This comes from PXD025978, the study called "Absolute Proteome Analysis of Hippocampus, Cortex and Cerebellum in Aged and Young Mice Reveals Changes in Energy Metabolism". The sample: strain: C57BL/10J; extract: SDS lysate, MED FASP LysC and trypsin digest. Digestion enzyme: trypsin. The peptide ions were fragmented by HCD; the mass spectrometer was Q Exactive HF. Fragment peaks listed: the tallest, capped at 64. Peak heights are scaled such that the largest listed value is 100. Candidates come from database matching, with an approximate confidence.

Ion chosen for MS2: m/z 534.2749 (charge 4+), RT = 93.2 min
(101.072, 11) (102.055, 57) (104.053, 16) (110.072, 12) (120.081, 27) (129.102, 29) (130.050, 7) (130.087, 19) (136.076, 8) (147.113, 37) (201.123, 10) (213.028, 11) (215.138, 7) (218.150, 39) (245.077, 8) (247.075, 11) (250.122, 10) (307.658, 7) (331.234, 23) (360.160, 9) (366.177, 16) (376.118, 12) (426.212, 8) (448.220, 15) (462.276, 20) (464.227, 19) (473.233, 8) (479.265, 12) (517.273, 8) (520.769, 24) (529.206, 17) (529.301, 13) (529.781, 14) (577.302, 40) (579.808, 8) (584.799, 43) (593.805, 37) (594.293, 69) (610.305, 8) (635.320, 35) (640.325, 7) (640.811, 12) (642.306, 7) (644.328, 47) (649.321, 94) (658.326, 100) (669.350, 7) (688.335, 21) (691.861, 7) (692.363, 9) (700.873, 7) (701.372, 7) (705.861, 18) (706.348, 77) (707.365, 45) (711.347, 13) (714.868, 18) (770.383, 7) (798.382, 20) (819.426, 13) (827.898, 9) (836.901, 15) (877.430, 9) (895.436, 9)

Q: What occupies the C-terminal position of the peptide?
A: Residue: lysine (K).

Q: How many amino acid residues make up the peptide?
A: Peptide length = 18 residues.

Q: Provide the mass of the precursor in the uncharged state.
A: A neutral mass of 2133.070 Da follows from (m/z − 1.00728) × 4.

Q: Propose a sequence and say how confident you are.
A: ESRACLERIQELEDMLAK
Estimated confidence: high, 99%

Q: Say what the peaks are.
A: 101.072: Q immonium; 102.055: a(1); 104.053: M immonium; 129.102: y(1)-H2O; 130.087: y(1)-NH3; 147.113: y(1); 201.123: y(2)-NH3; 218.150: y(2); 245.077: int. ED; 247.075: int. DM; 331.234: y(3); 360.160: int. DML; 376.118: int. EDM; 426.212: b(4)-H2O; 462.276: y(4); 464.227: b(8)-H2O 2+; 473.233: b(8) 2+; 520.769: b(9)-H2O 2+; 577.302: y(5); 584.799: b(10)-H2O 2+; 593.805: b(10) 2+; 642.306: b(6)-H2O; 649.321: b(11)-H2O 2+; 658.326: b(11) 2+; 688.335: y(6)-H2O; 705.861: b(12)-H2O 2+; 706.348: y(6); 714.868: b(12) 2+; 770.383: b(13)-H2O 2+; 819.426: y(7); 827.898: b(14)-H2O 2+; 836.901: b(14) 2+

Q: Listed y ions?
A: y1, y2, y3, y4, y5, y6 and y7.